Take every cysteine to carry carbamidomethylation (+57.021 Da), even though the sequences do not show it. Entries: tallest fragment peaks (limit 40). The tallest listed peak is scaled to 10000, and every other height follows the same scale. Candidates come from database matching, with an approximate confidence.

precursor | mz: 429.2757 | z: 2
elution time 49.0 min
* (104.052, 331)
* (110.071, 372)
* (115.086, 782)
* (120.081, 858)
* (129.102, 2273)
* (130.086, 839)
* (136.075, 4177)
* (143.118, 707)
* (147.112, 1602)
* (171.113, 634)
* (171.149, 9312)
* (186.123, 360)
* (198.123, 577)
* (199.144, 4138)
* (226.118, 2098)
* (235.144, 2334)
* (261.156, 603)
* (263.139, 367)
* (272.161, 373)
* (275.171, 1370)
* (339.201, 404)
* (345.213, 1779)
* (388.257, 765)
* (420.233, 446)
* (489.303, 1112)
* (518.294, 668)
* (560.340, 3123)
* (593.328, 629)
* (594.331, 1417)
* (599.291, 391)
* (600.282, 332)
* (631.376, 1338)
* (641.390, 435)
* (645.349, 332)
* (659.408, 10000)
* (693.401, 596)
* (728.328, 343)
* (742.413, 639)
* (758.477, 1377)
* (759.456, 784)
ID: VVVATLGAK
Certainty: high
Modifications: none; Monoisotopic mass: 856.5382 Da; Error: -1.6 ppm; Bonds covered: 7 of 8; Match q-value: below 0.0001; Protein: Phenylalanine--tRNA ligase beta subunit (pheT, A0A6N2S8Z9); Neutral mass: 856.537 Da; Order not shown by the fragments: G7-A8
Identified fragments: 147.11 y1, 275.17 y3, 388.26 y4, 489.30 y5, 560.34 y6, 659.41 y7, 758.48 y8, 199.14 b2, 129.10 y1-H2O, 130.09 y1-NH3, 272.16 y6-NH3++, 171.15 a2, 143.12 internal VA-CO, 171.11 internal VA

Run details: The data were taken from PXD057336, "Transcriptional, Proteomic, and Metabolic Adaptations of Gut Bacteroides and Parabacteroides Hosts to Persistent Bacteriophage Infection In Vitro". Enzyme used for proteolysis: trypsin. Mass spectrometer: Orbitrap Exploris 480. Fragmentation method: HCD.